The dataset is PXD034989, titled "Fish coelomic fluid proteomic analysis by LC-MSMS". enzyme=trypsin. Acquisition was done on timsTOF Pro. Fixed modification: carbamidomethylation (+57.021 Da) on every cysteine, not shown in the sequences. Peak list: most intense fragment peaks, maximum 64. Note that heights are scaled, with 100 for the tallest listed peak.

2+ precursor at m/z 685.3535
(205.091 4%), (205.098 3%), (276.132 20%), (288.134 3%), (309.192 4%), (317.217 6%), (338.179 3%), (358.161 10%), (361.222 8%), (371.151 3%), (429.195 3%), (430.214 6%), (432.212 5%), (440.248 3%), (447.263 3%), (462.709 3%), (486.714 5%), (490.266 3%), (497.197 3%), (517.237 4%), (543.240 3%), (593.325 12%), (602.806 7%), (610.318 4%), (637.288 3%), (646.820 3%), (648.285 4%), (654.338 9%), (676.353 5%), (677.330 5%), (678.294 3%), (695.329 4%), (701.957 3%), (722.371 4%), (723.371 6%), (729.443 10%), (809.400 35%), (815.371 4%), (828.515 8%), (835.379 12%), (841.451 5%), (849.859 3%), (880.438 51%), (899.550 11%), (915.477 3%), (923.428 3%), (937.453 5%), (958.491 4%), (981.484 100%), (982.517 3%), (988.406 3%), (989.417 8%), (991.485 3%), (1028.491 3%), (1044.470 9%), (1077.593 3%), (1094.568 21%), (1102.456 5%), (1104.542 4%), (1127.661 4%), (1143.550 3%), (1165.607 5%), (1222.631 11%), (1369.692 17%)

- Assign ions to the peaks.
  y(3)+ +GLK = 317.22, y(5)+ +FE = 593.33, y(6)+ +E = 722.37, y(7)+ +S = 809.40, y(8)+ +A = 880.44, y(9)+ +T = 981.48, y(10)+ +I = 1094.57, y(11)+ +A = 1165.61, y(12)+ +G = 1222.63, b(2)+ +FG = 205.10, b(3)+ +A = 276.13, b(5)+ +IT = 490.27, y(8)-NH3++ = 432.21, y(12)-H2O++ = 602.81, parent-H2O++ = 676.35, parent+ = 1369.69

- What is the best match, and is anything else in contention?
  FGAITASEFEGLK, probability 99%

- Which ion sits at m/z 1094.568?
  m/z 1094.568 = y(10)+; the last 10 residues (ITASEFEGLK), charge 1+.

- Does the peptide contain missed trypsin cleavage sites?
  No missed sites.

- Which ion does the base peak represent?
  m/z 981.484 is y(9)+: the last 9 residues (TASEFEGLK), charge 1+.

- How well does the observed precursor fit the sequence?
  Since the calculated m/z is 685.3535, the error works out to -0.1 ppm.